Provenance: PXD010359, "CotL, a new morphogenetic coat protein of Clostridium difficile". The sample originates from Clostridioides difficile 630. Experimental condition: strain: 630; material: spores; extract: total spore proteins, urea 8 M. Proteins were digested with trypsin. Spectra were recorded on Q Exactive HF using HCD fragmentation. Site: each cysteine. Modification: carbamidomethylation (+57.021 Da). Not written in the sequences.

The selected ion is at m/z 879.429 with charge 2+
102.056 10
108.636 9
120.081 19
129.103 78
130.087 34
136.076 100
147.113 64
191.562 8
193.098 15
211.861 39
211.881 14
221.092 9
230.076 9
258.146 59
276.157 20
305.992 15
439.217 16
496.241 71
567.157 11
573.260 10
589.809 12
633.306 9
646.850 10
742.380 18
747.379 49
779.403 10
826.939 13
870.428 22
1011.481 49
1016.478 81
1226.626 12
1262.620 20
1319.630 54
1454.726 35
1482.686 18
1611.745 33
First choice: EAYNLRPGDFVGYEK
P(correct): 0.99
Could also be: none
Modified residues: none | Intensity explained: 80% | Cleavages seen: 6 of 14 | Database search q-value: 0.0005 | Protein: Exported protein (CD630_13540, Q18BM0) | Species: Clostridioides difficile | Observed mass: 1756.843 Da | Order not fixed by the main ion series: E1-R6, P7-D9, F10-V11
Fragment assignments: 102.056 is a(1) | 120.081 is Imm-F | 129.103 is y(1)-H2O | 130.087 is y(1)-NH3 | 136.076 is Imm-Y | 147.113 is y(1) | 193.098 is internal-GY-CO | 221.092 is internal-GY | 258.146 is y(2)-H2O | 276.157 is y(2) | 439.217 is y(3) | 496.241 is y(4) | 573.260 is b(5)-H2O | 742.380 is y(6) | 747.379 is b(6) | 870.428 is precursor-H2O^2 | 1011.481 is y(9) | 1016.478 is b(9) | 1262.620 is b(11) | 1319.630 is b(12) | 1482.686 is b(13) | 1611.745 is b(14)